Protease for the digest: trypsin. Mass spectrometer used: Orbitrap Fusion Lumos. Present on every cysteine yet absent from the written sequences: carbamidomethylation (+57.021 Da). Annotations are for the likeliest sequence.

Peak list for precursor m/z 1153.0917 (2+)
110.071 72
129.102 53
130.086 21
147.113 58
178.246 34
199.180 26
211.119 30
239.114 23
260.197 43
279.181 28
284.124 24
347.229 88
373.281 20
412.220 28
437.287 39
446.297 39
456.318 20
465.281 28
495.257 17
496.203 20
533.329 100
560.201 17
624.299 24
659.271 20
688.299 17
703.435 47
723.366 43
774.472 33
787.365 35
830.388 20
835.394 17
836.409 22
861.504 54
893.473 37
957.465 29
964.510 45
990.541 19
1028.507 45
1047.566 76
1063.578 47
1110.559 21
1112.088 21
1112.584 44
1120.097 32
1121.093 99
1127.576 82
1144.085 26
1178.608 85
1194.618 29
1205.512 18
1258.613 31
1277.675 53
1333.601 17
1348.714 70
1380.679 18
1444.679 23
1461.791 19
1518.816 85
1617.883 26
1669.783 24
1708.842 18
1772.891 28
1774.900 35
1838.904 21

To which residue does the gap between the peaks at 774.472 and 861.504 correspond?
It works out to 87.032, which fits serine (S) (residue mass 87.032).

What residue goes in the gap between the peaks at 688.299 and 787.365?
The separation is 99.066, consistent with valine (V) at residue mass 99.068.

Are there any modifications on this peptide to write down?
Yes, this peptide carries oxidation on M5.

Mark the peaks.
- y1-H2O, 129.102
- y1-NH3, 130.086
- y1, 147.113
- y2, 260.197
- b3-H2O, 279.181
- internal PAD, 284.124
- y3, 347.229
- b4, 412.220
- y4, 446.297
- b5-CH4SO, 495.257
- y5, 533.329
- internal PADM(ox)E, 560.201
- b6-CH4SO, 624.299
- internal PADM(ox)EV, 659.271
- b6, 688.299
- y7, 703.435
- b7-CH4SO, 723.366
- y8, 774.472
- b7, 787.365
- b17^2, 830.388
- y9, 861.504
- b9-CH4SO, 893.473
- b9, 957.465
- b10-CH4SO, 964.510
- y10, 990.541
- b10, 1028.507
- y11, 1047.566
- b11-CH4SO, 1063.578
- b11-NH3, 1110.559
- precursor-CH4SO^2, 1121.093
- b11, 1127.576
- precursor-H2O^2, 1144.085
- y12, 1178.608
- b12-CH4SO, 1194.618
- b12, 1258.613
- y13, 1277.675
- y14, 1348.714
- b14-CH4SO, 1380.679
- b14, 1444.679
- y15, 1461.791
- y16, 1518.816
- y17, 1617.883

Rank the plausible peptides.
KPADM(ox)EVGLAVMGESAGISVSIK
Reliability: almost certain